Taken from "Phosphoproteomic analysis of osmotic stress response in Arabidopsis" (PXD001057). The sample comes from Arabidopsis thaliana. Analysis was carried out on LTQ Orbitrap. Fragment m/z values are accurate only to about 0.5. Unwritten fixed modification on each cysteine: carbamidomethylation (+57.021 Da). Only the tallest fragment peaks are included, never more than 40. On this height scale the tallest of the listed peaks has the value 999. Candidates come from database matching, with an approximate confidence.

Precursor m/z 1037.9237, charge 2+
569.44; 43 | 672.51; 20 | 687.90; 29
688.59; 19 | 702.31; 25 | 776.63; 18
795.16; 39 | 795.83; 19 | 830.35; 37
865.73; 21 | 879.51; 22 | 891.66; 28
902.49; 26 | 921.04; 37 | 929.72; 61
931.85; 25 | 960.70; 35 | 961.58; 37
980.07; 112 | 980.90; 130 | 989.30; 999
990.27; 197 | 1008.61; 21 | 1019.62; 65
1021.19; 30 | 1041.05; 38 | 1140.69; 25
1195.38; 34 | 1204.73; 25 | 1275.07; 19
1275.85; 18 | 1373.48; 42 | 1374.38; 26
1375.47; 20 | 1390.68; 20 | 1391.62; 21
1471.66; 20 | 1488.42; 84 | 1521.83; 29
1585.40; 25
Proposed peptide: no peptide assigned